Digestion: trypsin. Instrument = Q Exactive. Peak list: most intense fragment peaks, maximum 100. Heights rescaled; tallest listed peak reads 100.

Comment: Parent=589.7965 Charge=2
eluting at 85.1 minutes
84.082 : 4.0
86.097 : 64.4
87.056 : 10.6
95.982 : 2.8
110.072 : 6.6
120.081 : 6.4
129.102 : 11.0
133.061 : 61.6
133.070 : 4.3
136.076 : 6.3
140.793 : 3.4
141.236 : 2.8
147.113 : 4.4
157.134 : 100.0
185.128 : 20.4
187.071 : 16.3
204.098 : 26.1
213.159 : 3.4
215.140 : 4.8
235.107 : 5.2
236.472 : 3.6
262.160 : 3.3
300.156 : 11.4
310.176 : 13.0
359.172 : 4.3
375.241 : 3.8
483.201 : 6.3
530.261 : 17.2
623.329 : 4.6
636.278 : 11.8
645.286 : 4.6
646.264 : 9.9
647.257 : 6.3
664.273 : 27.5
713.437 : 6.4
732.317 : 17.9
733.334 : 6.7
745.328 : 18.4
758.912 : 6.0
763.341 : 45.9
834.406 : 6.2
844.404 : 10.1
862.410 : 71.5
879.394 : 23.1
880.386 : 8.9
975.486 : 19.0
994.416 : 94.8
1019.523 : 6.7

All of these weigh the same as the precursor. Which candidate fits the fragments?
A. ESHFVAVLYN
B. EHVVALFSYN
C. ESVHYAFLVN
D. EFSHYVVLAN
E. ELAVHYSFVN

D. b and y ions matched in the spectrum: 1 for A, 1 for B, 1 for C, 6 for D and 1 for E.

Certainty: high, 99%
Fragment annotation: 862.410 b7, 86.097 immonium L/I, 133.061 y1, 763.341 b6, 664.273 b5, 204.098 y2, 975.486 b8, 745.328 b6-H2O, 187.071 y2-NH3, 636.278 a5, 300.156 y3-NH3, 87.056 immonium N, 844.404 b7-H2O, 646.264 b5-H2O, 110.072 immonium H, 120.081 immonium F, 483.201 b4-H2O, 136.076 immonium Y, 235.107 int. FS, 213.159 int. VL
Another precursor seems to contribute: AIDFSDGYYK [z=2] - 147.113 y1, 185.128 b2, 310.176 y2, 530.261 y4, 645.286 y5, 732.317 y6, 879.394 y7, 994.416 y8